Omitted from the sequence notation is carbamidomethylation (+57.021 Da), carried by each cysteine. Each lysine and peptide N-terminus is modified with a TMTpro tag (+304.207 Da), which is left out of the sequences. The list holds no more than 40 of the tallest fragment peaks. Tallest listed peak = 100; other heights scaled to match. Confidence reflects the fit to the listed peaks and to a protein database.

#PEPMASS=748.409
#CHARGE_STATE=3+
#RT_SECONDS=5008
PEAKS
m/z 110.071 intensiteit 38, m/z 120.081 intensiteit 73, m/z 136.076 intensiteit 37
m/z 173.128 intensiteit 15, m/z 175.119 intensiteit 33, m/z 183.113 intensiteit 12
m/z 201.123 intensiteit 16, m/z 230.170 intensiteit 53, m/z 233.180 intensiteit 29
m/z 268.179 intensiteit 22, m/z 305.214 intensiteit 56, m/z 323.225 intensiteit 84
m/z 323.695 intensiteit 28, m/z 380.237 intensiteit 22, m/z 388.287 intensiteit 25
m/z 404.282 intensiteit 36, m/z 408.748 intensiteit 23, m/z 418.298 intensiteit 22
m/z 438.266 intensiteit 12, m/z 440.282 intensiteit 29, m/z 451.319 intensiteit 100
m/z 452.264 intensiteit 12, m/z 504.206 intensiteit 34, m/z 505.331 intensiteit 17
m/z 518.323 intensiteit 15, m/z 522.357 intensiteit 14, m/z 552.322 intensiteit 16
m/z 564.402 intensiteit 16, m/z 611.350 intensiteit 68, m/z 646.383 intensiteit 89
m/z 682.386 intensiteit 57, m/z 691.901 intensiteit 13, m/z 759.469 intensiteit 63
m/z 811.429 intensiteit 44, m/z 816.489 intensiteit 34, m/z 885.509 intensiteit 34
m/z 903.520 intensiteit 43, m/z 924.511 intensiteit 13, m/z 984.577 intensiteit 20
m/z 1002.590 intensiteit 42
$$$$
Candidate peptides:
1. VNQIGSVTESLQ[+0.9840]ACK (prob. 85%)
2. VNQIGSVTESIQ[+0.9840]ACK (prob. 10%)
Leucine and isoleucine cannot be told apart here.
Modified residues: deamidation on Q12
Calculated mass: 2242.2124 Da
Explained intensity: 54%
Order not shown by the fragments: T8-S10
Peak identities under the best match: int(VT-CO) (173.128), int(VT-H2O) (183.113), int(VT) (201.123), cleaved tag (305.214), b1 (404.282), y1 (451.319), b2 (518.323), y2 (611.350), b3 (646.383), y3 (682.386), b4 (759.469), y4 (811.429), b5 (816.489), b6-H2O (885.509), b6 (903.520), y5 (924.511), b7-H2O (984.577), b7 (1002.590)

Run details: The biological material was derived from Homo sapiens. The proteins had been digested by trypsin. Instrument: Orbitrap Exploris 480, HCD.